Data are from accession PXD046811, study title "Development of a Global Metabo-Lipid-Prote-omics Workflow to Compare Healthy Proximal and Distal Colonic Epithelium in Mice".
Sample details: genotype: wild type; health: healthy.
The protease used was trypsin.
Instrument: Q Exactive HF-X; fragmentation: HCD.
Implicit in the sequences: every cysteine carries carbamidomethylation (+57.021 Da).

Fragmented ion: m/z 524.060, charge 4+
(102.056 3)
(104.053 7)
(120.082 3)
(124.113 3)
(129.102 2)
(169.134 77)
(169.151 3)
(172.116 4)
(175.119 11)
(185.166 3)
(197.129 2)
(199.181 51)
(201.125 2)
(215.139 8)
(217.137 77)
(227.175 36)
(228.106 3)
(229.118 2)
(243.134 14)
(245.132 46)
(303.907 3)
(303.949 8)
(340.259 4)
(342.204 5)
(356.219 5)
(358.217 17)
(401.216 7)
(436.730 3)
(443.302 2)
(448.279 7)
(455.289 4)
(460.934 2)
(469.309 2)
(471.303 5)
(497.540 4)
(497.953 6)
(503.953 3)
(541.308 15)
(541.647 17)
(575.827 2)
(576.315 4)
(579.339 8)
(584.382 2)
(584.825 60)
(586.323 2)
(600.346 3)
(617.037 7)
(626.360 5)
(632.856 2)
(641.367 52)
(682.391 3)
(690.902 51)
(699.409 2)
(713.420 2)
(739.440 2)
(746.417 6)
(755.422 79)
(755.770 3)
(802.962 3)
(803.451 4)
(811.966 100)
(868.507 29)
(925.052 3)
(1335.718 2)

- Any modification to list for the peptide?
  No modification to report.

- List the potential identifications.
  1. LMLLLEVISGERLPKPER	very strong, 99%

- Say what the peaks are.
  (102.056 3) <immonium E>
(104.053 7) <immonium M>
(120.082 3) <?>
(124.113 3) <?>
(129.102 2) <?>
(169.134 77) <?>
(169.151 3) <?>
(172.116 4) <?>
(175.119 11) <y1>
(185.166 3) <?>
(197.129 2) <?>
(199.181 51) <LL-CO internal>
(201.125 2) <IS internal>
(215.139 8) <LE-CO internal>
(217.137 77) <a2>
(227.175 36) <LL internal>
(228.106 3) <?>
(229.118 2) <EV internal>
(243.134 14) <LE internal>
(245.132 46) <b2>
(303.907 3) <?>
(303.949 8) <?>
(340.259 4) <LLL internal>
(342.204 5) <y8+++>
(356.219 5) <LLE internal>
(358.217 17) <b3>
(401.216 7) <y3>
(436.730 3) <?>
(443.302 2) <a4>
(448.279 7) <y7++>
(455.289 4) <LLEV internal>
(460.934 2) <y12+++>
(469.309 2) <?>
(471.303 5) <b4>
(497.540 4) <?>
(497.953 6) <?>
(503.953 3) <y13+++>
(541.308 15) <y9++>
(541.647 17) <y14+++>
(575.827 2) <y10-H2O++>
(576.315 4) <y10-NH3++>
(579.339 8) <y15+++>
(584.382 2) <b5>
(584.825 60) <y10++>
(586.323 2) <?>
(600.346 3) <?>
(617.037 7) <y16+++>
(626.360 5) <y5>
(632.856 2) <y11-NH3++>
(641.367 52) <y11++>
(682.391 3) <y12-NH3++>
(690.902 51) <y12++>
(699.409 2) <?>
(713.420 2) <b6>
(739.440 2) <y6>
(746.417 6) <y13-H2O++>
(755.422 79) <y13++>
(755.770 3) <?>
(802.962 3) <y14-H2O++>
(803.451 4) <y14-NH3++>
(811.966 100) <y14++>
(868.507 29) <y15++>
(925.052 3) <y16++>
(1335.718 2) <?>

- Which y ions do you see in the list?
  y1, y3, y5, y6, y7, y8, y9, y10, y11, y12, y13, y14, y15 and y16.